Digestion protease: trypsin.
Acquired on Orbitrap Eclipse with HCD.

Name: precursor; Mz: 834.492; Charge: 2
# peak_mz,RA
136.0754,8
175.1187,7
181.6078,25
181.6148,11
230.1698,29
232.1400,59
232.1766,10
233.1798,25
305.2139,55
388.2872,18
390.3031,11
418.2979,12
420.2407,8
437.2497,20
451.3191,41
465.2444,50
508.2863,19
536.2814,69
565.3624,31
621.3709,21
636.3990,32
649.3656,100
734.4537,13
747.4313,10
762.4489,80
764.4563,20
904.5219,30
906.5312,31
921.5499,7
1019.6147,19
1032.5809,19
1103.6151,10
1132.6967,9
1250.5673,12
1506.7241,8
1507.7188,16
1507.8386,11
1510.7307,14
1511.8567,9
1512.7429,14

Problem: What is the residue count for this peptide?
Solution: 10 residues long.

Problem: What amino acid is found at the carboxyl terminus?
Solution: Lysine, written K.

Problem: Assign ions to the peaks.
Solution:
649.3656  b3
762.4489  b4
536.2814  b2
305.2139  cleaved tag
465.2444  b1
451.3191  y1
636.3990  y3
565.3624  y2
906.5312  y6
904.5219  b6
621.3709  a3
764.4563  y4
437.2497  a1
508.2863  a2
1032.5809  b7
1019.6147  y7
734.4537  a4
1103.6151  b8
747.4313  y4-NH3
1132.6967  y8

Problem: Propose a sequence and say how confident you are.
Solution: (tmtpro)-C(cam)ALLAAQANK(tmtpro) [0.99]

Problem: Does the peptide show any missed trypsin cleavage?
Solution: Missed cleavages: none.

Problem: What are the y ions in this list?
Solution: y1, y2, y3, y4, y6, y7 and y8.

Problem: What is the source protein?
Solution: Rabankyrin-5 (ANKFY1, Q9P2R3), residues 34 to 43.

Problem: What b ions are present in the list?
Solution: b1, b2, b3, b4, b6, b7 and b8.